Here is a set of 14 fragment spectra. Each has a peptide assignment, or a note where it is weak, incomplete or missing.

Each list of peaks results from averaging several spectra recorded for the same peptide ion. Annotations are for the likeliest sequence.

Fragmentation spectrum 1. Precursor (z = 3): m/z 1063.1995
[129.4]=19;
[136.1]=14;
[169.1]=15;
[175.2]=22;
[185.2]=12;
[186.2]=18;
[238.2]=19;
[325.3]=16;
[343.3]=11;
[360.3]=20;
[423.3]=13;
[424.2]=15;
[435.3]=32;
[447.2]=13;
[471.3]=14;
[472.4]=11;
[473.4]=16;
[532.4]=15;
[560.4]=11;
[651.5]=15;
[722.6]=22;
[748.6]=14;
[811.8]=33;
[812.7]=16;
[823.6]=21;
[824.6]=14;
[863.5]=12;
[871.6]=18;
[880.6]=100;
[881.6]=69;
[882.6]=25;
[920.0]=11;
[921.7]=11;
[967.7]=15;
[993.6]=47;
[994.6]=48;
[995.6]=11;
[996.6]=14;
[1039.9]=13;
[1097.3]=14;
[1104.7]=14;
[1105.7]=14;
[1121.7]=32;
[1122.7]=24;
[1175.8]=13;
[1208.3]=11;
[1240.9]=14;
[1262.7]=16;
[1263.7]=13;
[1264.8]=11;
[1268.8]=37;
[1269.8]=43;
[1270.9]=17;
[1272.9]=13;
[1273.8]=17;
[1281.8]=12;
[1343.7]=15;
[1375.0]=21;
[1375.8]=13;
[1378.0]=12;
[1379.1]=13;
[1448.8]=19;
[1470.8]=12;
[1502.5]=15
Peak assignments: 175.2 (y1 +R), 435.3 (y3 +IF), 651.5 (y5 +TD), 722.6 (y6 +A), 823.6 (y7 +T), 880.6 (y8 +G), 993.6 (y9 +I), 1121.7 (y10 +Q), 1268.8 (y11 +F), 811.8 (y21 3+), 186.2 (b2 +AN), 996.6 (b10), 532.4 (y4-H2O), 863.5 (y8-NH3), 1208.3 (y21-H2O 2+), 169.1 (b2-NH3), 423.3 (b5-H2O), 424.2 (b5-NH3), 1343.7 (b13-NH3), 1039.9 (y18 2+ or y28 3+), 824.6 (y7 isotope), 881.6 (y8 isotope), 1122.7 (y10 isotope)
Shortlist:
  ANPSASVQQINHISPM(+15.99)DIFQIGTATDIFR	90%
Formula: C139H219N39O45S | Calculated monoisotopic mass: 3186.5768 Da | Intensity explained: 48% | Bonds covered: 12 of 28 | Order not fixed by the main ion series: A1-N2, P3-Q8, Q9-I10, N11-I18, T25-D26, I27-F28

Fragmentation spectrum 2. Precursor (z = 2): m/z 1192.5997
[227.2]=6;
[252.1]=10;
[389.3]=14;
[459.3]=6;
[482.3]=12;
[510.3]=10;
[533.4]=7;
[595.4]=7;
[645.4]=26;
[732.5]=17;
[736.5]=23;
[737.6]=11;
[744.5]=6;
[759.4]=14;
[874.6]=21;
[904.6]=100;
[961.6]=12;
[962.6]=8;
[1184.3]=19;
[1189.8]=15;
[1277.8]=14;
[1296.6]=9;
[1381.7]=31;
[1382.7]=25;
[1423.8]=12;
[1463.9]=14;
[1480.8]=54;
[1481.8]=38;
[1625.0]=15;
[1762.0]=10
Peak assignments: 389.3 (y3 +ELK), 736.5 (y6 +SLF), 904.6 (y8 +PA), 1189.8 (y11 +GEV), 1423.8 (y13 +FS), 1625.0 (y15 +NS), 1762.0 (y16 +H), 874.6 (b7), 961.6 (b8 +S), 1381.7 (b12), 1480.8 (b13 +V), 1463.9 (b13-NH3), 732.5 (a6), 737.6 (y6 isotope), 962.6 (b8 isotope), 1382.7 (b12 isotope), 1481.8 (b13 isotope)
Shortlist:
  AIYFQHNSFSGEVPASLFELK	90%
Formula: C112H162N26O32 | Calculated monoisotopic mass: 2383.1848 Da | Intensity explained: 74% | Bonds covered: 9 of 20 | Order not fixed by the main ion series: A1-Q5, F9-S10, G11-E12, P14-A15, S16-F18, E19-K21

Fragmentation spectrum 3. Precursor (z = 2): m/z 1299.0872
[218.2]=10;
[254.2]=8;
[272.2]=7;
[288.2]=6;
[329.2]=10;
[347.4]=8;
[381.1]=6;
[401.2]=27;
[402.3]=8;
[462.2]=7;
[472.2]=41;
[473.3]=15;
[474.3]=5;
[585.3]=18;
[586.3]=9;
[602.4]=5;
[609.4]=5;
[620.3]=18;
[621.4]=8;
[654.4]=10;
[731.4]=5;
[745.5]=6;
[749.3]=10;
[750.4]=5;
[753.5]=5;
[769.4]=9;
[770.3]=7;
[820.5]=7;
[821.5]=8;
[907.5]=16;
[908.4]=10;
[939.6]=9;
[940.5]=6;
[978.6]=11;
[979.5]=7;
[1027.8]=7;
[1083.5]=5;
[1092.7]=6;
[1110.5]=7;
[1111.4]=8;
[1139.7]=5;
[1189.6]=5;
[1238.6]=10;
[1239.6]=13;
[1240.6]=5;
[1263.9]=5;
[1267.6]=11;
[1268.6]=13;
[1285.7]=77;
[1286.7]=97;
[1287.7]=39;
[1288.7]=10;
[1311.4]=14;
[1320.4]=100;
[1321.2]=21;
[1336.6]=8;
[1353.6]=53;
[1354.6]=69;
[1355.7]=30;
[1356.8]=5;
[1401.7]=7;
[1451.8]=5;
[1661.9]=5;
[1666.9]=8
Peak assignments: 218.2 (y2 +AK), 347.4 (y3 +E), 462.2 (y4 +D), 620.3 (y6 +GT), 749.3 (y7 +E), 820.5 (y8 +A), 907.5 (y9 +S), 978.6 (y10 +A), 1285.7 (y13 +PPL), 1666.9 (y16 +HQ(+0.98)D), 1263.9 (y24 2+), 329.2 (y3-H2O), 602.4 (y6-H2O), 731.4 (y7-H2O), 1267.6 (y13-H2O), 1268.6 (y13-NH3), 621.4 (y6 isotope), 750.4 (y7 isotope), 908.4 (y9 isotope), 979.5 (y10 isotope)
Shortlist:
  ASAEALC(+57.02)VEHQ(+0.98)DPPLASAEGTDEAK	98%
Formula: C107H169N29O44S | Calculated monoisotopic mass: 2596.1599 Da | Intensity explained: 25% | Bonds covered: 11 of 24 | Order not fixed by the main ion series: S2-E9, H10-D12, P13-L15, G20-T21, A24-K25

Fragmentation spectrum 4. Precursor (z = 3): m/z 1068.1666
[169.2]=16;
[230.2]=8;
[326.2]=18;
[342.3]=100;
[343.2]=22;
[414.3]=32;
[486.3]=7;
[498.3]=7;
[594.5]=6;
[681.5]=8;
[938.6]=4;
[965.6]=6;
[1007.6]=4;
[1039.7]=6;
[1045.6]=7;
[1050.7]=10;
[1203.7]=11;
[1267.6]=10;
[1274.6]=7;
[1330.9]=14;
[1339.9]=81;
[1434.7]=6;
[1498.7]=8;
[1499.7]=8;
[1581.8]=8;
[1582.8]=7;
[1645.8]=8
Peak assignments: 681.5 (y5), 965.6 (y7 +HM(+15.99)), 1267.6 (y11), 1498.7 (y13 +C(+57.02)A), 1645.8 (y14 +F), 342.3 (b3 +DIL), 1039.7 (b10), 1330.9 (y25-NH3 2+), 498.3 (a5), 1499.7 (y13 isotope)
Shortlist:
  DILAIPVSMVSSGSSIFC(+57.02)AGTGSHM(+15.99)LDDYR	85%
  other	15%
Formula: C136H216N36O47S3 | Calculated monoisotopic mass: 3201.4781 Da | Intensity explained: 41% | Bonds covered: 7 of 29 | Order not fixed by the main ion series: D1-L3, A4-V10, S11-I16, C18-A19, G20-S23, H24-M25, L26-R30

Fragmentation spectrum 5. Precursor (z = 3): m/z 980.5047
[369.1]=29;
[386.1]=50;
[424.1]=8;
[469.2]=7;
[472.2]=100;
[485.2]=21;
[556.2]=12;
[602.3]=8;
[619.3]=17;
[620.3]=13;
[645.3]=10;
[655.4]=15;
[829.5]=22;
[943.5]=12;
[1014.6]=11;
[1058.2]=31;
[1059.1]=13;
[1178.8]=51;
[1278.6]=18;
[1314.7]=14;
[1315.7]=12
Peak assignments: 472.2 (y4), 619.3 (y5 +F), 829.5 (y7 +PL), 943.5 (y8 +N), 1314.7 (y11 +NKE), 1014.6 (y18 2+), 1058.2 (y19 2+ +S), 1178.8 (y22 2+ +AVA), 386.1 (b4), 485.2 (b5 +V), 655.4 (b7 +VA), 602.3 (y5-NH3), 369.1 (b4-NH3), 556.2 (a6), 1315.7 (y11 isotope)
Shortlist:
  DNGVVVAVASIDDVEAANKENPLFPEVK	90%
Formula: C129H207N33O45 | Calculated monoisotopic mass: 2938.4924 Da | Intensity explained: 86% | Bonds covered: 11 of 27 | Order not fixed by the main ion series: D1-V4, V8-A9, I11-A17, N18-E20, P22-L23, P25-K28

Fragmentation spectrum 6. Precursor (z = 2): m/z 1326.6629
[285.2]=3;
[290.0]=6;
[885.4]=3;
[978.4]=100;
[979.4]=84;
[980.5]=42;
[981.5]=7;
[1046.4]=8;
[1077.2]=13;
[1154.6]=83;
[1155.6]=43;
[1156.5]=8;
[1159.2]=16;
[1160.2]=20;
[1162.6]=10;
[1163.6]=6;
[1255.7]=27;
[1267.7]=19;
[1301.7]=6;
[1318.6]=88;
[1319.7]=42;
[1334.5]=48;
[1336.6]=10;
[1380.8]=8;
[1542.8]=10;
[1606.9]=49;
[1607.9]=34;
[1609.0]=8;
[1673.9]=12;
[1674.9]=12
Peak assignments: 1154.6 (y11), 1267.7 (y12 +I), 1380.8 (y13 +I), 1606.9 (y15 +PE), 1077.2 (y19 2+), 1046.4 (b9), 1255.7 (b11-NH3), 1318.6 (prec-NH3 2+), 1155.6 (y11 isotope), 1607.9 (y15 isotope)
Shortlist:
  EALADC(+57.02)EEKPEIIPGEQGVIEVAR	60%
  other	40%

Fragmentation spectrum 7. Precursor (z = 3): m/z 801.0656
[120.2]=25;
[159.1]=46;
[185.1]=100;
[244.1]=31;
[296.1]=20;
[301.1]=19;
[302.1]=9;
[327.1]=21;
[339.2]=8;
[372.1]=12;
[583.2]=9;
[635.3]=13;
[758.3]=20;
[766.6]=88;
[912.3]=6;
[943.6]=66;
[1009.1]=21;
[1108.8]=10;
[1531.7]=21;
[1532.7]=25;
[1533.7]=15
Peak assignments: 1532.7 (y12), 766.6 (y12 2+), 635.3 (y16 3+), 1009.1 (y17 2+ +L), 1108.8 (y19 2+ +LS), 185.1 (b2 +AL), 943.6 (y16-H2O 2+), 120.2 (immonium F), 159.1 (immonium W), 1533.7 (y12 isotope)
Shortlist:
  ALLSLQDGAPDNFHFVEN(+0.98)WVK	20%
  ALLSLQ(+0.98)DGAPDNFHFVENWVK	20%
  ALLSLQDGAPDN(+0.98)FHFVENWVK	20%
  other	40%

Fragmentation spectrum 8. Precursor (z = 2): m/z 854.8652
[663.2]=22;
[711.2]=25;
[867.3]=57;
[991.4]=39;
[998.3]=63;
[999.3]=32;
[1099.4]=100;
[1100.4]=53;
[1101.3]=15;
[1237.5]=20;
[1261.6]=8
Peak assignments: 663.2 (y6), 867.3 (y8 +GF), 998.3 (y9 +M), 1099.4 (y10 +T), 711.2 (b6), 999.3 (y9 isotope), 1100.4 (y10 isotope)
Shortlist:
  DDELHTMGFSNGETR	90%
Formula: C69H105N21O28S | Calculated monoisotopic mass: 1707.7159 Da | Intensity explained: 81% | Bonds covered: 4 of 14 | Order not fixed by the main ion series: D1-H5, G8-F9, S10-R15

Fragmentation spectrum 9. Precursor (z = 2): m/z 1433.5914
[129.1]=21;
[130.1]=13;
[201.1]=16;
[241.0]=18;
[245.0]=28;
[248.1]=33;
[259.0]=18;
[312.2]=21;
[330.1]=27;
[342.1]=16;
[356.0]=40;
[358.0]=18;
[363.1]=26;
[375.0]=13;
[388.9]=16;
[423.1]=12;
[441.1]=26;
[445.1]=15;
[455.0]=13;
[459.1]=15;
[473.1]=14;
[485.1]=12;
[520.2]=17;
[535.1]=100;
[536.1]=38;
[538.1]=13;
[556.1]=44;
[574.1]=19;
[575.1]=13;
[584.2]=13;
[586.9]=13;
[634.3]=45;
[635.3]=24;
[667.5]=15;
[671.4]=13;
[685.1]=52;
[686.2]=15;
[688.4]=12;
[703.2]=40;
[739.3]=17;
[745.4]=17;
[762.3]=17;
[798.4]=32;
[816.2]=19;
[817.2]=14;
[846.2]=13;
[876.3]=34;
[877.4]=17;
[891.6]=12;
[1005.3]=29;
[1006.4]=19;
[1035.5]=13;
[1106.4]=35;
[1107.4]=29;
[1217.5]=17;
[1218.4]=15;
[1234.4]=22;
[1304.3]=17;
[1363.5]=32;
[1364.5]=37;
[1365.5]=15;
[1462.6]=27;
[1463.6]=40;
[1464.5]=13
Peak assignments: 248.1 (y2 +TK), 363.1 (y3 +D), 535.1 (y5 +GD), 634.3 (y6 +V), 762.3 (y7 +Q), 877.4 (y8 +N(+0.98)), 1006.4 (y9 +E), 1107.4 (y10 +T), 1364.5 (y12 +EQ), 1463.6 (y13 +V), 201.1 (b2 +EA), 330.1 (b3 +E), 459.1 (b4 +E), 574.1 (b5 +D), 703.2 (b6 +E), 816.2 (b7 +I), 1304.3 (b11), 129.1 (y1-H2O), 1217.5 (y11-H2O), 441.1 (b4-H2O), 556.1 (b5-H2O), 685.1 (b6-H2O), 798.4 (b7-H2O), 536.1 (y5 isotope), 635.3 (y6 isotope), 686.2 (b6-H2O isotope), 1365.5 (y12 isotope), 1464.5 (y13 isotope)
Shortlist:
  EAEEDEIDDEEVVEQTEN(+0.98)QVGDDTK	75%
  EAEEDEIDDEEVVEQ(+0.98)TENQVGDDTK	20%
  EAEEDEIDDEEVVEQTENQ(+0.98)VGDDTK	5%

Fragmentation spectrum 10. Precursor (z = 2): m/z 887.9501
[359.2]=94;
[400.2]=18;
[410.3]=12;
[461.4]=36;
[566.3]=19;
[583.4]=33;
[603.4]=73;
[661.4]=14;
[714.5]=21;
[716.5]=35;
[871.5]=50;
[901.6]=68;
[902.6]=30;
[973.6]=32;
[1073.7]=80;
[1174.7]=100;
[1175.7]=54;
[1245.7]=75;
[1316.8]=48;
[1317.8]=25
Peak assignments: 461.4 (y5), 603.4 (y7 +AA), 901.6 (y10 +AQV), 1073.7 (y12 +TA), 1174.7 (y13 +T), 1245.7 (y14 +A), 1316.8 (y15 +A), 583.4 (b7-H2O), 902.6 (y10 isotope), 1175.7 (y13 isotope), 1317.8 (y15 isotope)
Shortlist:
  AQTGTAATTAAQVAAADAGK	90%
Formula: C72H123N23O29 | Calculated monoisotopic mass: 1773.8857 Da | Intensity explained: 68% | Bonds covered: 7 of 19 | Order not fixed by the main ion series: A1-T5, T9-A10, A11-V13, A16-K20

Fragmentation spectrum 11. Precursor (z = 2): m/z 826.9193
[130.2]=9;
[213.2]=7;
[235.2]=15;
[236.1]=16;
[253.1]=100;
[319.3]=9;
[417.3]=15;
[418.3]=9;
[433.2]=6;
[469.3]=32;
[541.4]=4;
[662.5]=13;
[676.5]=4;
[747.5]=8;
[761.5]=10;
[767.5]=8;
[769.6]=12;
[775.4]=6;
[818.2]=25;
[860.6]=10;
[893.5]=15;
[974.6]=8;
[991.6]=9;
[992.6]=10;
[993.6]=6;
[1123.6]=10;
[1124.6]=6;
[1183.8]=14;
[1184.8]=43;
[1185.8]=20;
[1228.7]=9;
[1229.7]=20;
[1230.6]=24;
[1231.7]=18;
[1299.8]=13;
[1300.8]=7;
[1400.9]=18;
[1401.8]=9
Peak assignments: 319.3 (y3 +GN(+0.98)K), 418.3 (y4 +V), 662.5 (y6 +ML), 761.5 (y7 +V), 860.6 (y8 +V), 1184.8 (y11 +PNI), 1299.8 (y12 +D), 1400.9 (y13 +T), 769.6 (y14 2+ +H), 253.1 (b2 +DH), 469.3 (b4 +TD), 991.6 (b9), 130.2 (y1-NH3), 235.2 (b2-H2O), 236.1 (b2-NH3), 775.4 (b7-H2O), 974.6 (b9-NH3), 818.2 (prec-H2O 2+), 1185.8 (y11 isotope), 1300.8 (y12 isotope), 1401.8 (y13 isotope)
Shortlist:
  DHTDPNIVVMLVGN(+0.98)K	98%
Formula: C71H117N19O24S | Calculated monoisotopic mass: 1651.8240 Da | Intensity explained: 68% | Bonds covered: 9 of 14 | Order not fixed by the main ion series: P5-I7, M10-L11, G13-K15

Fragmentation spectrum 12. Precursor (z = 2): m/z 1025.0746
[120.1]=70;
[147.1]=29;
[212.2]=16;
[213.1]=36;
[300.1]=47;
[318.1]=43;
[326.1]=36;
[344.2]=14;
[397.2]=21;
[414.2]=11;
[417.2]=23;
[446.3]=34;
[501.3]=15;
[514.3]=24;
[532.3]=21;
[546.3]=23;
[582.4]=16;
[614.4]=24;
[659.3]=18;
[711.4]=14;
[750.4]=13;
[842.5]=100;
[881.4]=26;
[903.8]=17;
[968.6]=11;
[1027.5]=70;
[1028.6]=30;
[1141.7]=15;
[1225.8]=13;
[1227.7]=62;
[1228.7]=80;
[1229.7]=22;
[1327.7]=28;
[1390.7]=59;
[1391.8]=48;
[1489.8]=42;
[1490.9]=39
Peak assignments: 147.1 (y1 +K), 446.3 (y3 +WL), 842.5 (y7), 1027.5 (y9 +GK), 514.3 (y9 2+), 1227.7 (y11 +SI), 1390.7 (y12 +Y), 1489.8 (y13 +V), 903.8 (y16 2+ +GFI), 300.1 (b3 +EIG), 659.3 (b6 +FIV), 532.3 (a5), 881.4 (a8), 614.4 (y11 2+ or y5-H2O), 120.1 (immonium F), 1028.6 (y9 isotope), 1391.8 (y12 isotope), 1490.9 (y13 isotope)
Shortlist:
  EIGFIVYSIGKPLDAWLK	99%
Formula: C100H153N21O25 | Calculated monoisotopic mass: 2048.1346 Da | Intensity explained: 63% | Bonds covered: 9 of 17 | Order not fixed by the main ion series: E1-I2, F4-I5, S8-I9, G10-K11, P12-A15, W16-L17

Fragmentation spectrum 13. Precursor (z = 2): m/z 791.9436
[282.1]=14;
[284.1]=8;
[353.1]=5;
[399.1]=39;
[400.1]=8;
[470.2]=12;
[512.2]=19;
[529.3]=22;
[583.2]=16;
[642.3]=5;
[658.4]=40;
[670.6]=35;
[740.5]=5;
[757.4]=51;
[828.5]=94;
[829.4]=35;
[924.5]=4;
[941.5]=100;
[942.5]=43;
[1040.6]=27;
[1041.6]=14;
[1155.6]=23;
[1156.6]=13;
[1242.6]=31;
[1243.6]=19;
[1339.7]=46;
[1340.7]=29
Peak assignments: 529.3 (y4), 658.4 (y5 +E), 757.4 (y6 +V), 828.5 (y7 +A), 941.5 (y8 +L), 1040.6 (y9 +V), 1155.6 (y10 +D), 1242.6 (y11 +S), 1339.7 (y12 +P), 670.6 (y12 2+), 642.3 (b7), 740.5 (y6-NH3), 924.5 (y8-NH3), 829.4 (y7 isotope), 942.5 (y8 isotope), 1041.6 (y9 isotope), 1156.6 (y10 isotope), 1243.6 (y11 isotope), 1340.7 (y12 isotope)
Shortlist:
  ATAPSDVLAVELLQR	99%
Formula: C69H119N19O23 | Calculated monoisotopic mass: 1581.8726 Da | Intensity explained: 84% | Bonds covered: 9 of 14 | Order not fixed by the main ion series: A1-A3, L12-R15

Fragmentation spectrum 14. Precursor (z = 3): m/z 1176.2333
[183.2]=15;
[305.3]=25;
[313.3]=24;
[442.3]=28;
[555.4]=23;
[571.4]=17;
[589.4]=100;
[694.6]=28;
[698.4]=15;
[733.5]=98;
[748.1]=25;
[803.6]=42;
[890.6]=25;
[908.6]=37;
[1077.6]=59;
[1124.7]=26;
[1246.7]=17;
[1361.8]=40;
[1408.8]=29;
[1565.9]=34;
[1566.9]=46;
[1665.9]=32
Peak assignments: 589.4 (y5), 733.5 (y7 +GS), 1077.6 (y11), 1361.8 (y14 +VNA), 908.6 (b9), 748.1 (b15 2+), 571.4 (y5-H2O), 803.6 (b8-H2O), 890.6 (b9-H2O), 1246.7 (b13-H2O)
Shortlist:
  ALADILHSSPDSGTEEIVQAMVNASASVGSPSEEK	60%
  other	40%

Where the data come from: Organism of origin: Zea mays. Ions fragmented via HCD. Fragment tolerance: 0.5 m/z.